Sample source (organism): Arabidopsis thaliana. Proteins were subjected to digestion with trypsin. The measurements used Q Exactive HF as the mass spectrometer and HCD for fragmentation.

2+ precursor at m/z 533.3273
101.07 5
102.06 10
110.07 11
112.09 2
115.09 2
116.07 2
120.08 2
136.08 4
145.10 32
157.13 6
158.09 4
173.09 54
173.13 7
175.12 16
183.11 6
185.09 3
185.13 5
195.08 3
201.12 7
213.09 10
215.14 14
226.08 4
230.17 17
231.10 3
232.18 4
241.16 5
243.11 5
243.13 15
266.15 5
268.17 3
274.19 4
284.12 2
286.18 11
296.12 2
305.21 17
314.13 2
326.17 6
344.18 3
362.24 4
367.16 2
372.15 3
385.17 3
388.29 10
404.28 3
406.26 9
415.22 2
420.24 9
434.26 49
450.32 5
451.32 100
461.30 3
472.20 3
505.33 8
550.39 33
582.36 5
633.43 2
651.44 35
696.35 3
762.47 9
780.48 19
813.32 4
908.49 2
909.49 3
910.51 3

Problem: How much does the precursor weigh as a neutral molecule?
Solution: It comes to 1064.640 Da, via (m/z − 1.00728) × 2.

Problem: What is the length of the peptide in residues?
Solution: The peptide has 7 residues.

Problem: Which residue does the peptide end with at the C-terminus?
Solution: K, lysine.

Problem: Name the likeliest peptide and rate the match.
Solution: {"TAIETVK[TMTpro]": "secure"}

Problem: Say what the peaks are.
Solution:
102.06 → imm(E)
145.10 → a2
157.13 → internal AI-CO
173.09 → b2
173.13 → internal TV-CO
183.11 → internal TV-H2O
185.13 → internal AI
201.12 → internal TV
213.09 → internal ET-H2O
215.14 → internal IE-CO
231.10 → internal ET
243.13 → internal IE
268.17 → b3-H2O
286.18 → b3
305.21 → intact tag
326.17 → internal IET-H2O
344.18 → internal IET
415.22 → b4
451.32 → y1
550.39 → y2
633.43 → y3-H2O
651.44 → y3
762.47 → y4-H2O
780.48 → y4

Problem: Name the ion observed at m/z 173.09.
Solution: Ion b2 is the peak at m/z 173.09: the first 2 residues (TA), charge 1+.